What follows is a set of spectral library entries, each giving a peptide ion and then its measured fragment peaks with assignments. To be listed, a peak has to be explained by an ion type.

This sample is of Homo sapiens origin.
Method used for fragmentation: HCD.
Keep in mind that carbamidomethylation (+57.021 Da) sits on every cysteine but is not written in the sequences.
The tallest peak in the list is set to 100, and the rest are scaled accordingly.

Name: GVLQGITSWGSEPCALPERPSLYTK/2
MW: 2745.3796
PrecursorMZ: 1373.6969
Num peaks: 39
101.0710 9 Q immonium
129.1021 15 a2
157.0964 8 b2
185.1272 12 int(AL)
242.1491 31 int(LQ)
270.1805 17 b3
299.1709 17 int(LQG)
398.2414 8 b4
411.2223 14 y3
438.2327 22 b5-NH3
455.2611 21 b5
540.3503 19 a6
568.3468 22 b6
669.3887 16 b7
708.3918 19 y6
756.4257 10 b8
864.4897 15 y7
924.4846 11 b9-H2O
1073.5537 8 y9-NH3
1090.0311 13 y19²⁺
1090.5839 100 y9
1146.5858 10 y20²⁺
1175.0790 22 y21²⁺
1197.6049 12 b12-H2O
1203.6677 24 y10
1215.6010 14 b12
1230.5885 10 y22-NH3²⁺
1239.1112 12 y22²⁺
1274.7174 9 y11
1295.6560 14 y23²⁺
1364.6835 26 precursor-H2O²⁺
1531.7910 69 y13
1656.7861 9 b16
1660.8441 12 y14
1747.8746 12 y15
1804.8837 40 y16
1990.9863 14 y17
2078.0134 12 y18
2179.0688 15 y19
Match probability: 99%

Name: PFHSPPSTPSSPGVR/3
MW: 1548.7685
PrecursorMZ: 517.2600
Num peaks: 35
110.0715 10 H immonium
157.0972 12 int(GV)
167.0815 7 int(SP-H2O)
175.1189 10 y1
185.0919 11 int(SP)
214.6341 7 y4²⁺
217.1337 6 a2
225.0989 5 int(HS)
249.1453 7 y5-H2O²⁺
283.6395 5 b5²⁺
331.2074 4 y3
332.1653 6 b6²⁺
350.1926 44 y7²⁺
366.6776 9 b7-H2O²⁺
375.6816 5 b7²⁺
382.1909 6 b3
411.2346 8 y4-NH3
417.1991 7 b8-H2O²⁺
428.2620 39 y4
451.2075 6 b4-H2O
469.2188 18 b4
497.2806 4 y5-H2O
515.2938 32 y5
541.2864 3 y11²⁺
548.2604 7 b5-H2O
566.2719 10 b5
602.3256 59 y6
681.3693 8 y7-H2O
682.3544 4 y7-NH3
699.3779 100 y7
732.3452 14 b7-H2O
750.3571 7 b7
800.4227 3 y8
833.3932 13 b8-H2O
887.4542 3 y9
Match probability: 90%